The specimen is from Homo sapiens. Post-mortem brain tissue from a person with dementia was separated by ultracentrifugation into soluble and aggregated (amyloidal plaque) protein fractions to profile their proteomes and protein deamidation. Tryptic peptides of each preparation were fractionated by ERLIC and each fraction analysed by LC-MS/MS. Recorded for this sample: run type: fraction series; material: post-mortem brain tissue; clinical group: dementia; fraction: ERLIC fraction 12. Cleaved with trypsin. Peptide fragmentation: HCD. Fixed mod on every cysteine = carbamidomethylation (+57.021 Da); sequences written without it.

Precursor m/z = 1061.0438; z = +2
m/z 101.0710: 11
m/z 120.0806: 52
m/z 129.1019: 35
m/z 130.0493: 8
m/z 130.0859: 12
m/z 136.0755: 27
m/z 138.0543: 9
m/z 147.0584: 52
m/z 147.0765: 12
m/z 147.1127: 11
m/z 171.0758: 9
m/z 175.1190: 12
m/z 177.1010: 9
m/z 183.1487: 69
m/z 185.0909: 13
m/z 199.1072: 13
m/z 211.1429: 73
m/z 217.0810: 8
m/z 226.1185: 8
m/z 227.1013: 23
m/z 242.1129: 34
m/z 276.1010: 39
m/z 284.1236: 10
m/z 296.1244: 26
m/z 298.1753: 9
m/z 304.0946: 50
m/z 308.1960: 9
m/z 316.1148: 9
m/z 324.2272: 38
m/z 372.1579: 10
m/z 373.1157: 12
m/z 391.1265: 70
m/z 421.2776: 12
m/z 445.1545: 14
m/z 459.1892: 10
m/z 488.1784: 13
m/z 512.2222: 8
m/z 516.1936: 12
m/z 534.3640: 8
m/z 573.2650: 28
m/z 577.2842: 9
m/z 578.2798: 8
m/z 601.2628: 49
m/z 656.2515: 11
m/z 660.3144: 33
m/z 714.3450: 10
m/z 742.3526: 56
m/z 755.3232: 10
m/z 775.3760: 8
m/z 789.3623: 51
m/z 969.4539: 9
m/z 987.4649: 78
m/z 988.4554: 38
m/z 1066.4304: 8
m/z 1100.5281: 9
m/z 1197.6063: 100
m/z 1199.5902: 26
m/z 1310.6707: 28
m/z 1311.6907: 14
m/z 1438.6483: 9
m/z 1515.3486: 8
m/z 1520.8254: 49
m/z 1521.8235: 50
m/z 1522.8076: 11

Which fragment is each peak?
ion	m/z
y1	147.1127
y5	577.2842
y7	789.3623
y9	987.4649
y10	1100.5281
y11	1197.6063
y12	1310.6707
y14	1520.8254
b2	304.0946
b3	391.1265
b4	488.1784
b5	601.2628
y1-H2O	129.1019
y1-NH3	130.0859
y9-H2O	969.4539
b3-H2O	373.1157
a1	147.0584
a2	276.1010
a5	573.2650
internal PI-CO	183.1487
internal SP	185.0909
internal PT	199.1072
internal PI	211.1429
internal ES	217.0810
internal PDA	284.1236
internal SPI	298.1753
internal PIP	308.1960
internal DAE	316.1148
internal IPI	324.2272
internal PIPI	421.2776
internal PIPIL	534.3640
y14 iso1	1521.8235

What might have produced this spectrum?
(+43.01)-MESPIPILPLPTPDAETEK
How sure: 99%

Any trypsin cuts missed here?
Count: 0.

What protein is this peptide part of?
Septin-5 (SEPTIN5, Q99719), residues 325 to 343.

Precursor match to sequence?
From the calculated m/z, 1061.0428, an error of +0.9 ppm follows.